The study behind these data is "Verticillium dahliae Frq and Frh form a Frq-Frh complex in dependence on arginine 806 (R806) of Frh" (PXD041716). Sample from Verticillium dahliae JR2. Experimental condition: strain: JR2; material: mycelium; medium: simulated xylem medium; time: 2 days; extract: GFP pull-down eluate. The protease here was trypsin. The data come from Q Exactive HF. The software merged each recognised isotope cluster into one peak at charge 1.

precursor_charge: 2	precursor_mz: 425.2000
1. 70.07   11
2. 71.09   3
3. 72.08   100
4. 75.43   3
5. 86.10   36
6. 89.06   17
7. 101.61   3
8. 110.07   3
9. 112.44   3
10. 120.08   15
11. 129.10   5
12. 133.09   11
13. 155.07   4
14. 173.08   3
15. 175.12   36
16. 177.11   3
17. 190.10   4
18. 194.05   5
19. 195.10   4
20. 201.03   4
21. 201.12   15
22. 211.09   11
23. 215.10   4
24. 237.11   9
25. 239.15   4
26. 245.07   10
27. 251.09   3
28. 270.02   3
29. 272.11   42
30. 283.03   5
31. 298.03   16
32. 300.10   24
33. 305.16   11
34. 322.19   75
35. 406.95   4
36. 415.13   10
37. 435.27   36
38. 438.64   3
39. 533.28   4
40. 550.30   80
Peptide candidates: {"C[Pyro-carbamidomethyl]GVDIFR": 0.70, "something unlisted": 0.30}
Precursor neutral mass: 848.385 Da
Matched peaks: 175.12: y1 +R | 322.19: y2 +F | 435.27: y3 +I | 550.30: y4 +D | 201.03: b2 +C[Pyro-carbamidomethyl]G | 300.10: b3 +V | 415.13: b4 +D | 305.16: y2-NH3 | 533.28: y4-NH3 | 272.11: a3 | 72.08: imm V | 86.10: imm L/I | 120.08: imm F